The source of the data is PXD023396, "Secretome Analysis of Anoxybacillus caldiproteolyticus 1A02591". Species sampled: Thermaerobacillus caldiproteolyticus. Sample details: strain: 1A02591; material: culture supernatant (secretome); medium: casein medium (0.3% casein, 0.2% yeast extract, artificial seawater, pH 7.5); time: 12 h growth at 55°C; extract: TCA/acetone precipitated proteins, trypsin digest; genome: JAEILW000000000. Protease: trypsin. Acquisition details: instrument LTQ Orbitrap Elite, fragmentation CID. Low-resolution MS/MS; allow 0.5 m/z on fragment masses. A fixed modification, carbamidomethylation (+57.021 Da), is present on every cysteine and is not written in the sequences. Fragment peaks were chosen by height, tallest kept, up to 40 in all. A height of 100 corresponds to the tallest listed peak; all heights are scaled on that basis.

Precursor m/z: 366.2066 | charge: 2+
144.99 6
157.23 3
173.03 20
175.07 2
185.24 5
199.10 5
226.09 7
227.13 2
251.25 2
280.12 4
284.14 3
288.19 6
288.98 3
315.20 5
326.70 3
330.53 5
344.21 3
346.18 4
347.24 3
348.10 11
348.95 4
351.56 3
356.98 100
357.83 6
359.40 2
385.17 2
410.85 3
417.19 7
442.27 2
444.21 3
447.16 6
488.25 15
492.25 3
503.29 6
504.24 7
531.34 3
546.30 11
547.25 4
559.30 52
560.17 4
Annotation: a2 144.99, b2 173.03, y1 175.07, b3-H2O 226.09, y2 288.19, b4 315.20, precursor-H2O²⁺ 356.98, y3 417.19, b5 444.21, y4 488.25, y5 559.30, y5 13C 560.17
ID: ATAAEIR - very strong
Calculated monoisotopic mass: 730.3974 Da | Error: +1.8 ppm | Matched intensity: 66% | Bond coverage: 5 of 6 | Source protein: Pullulanase (HNR31_000609, A0A7V9Z4E6) | Taxon: Thermaerobacillus caldiproteolyticus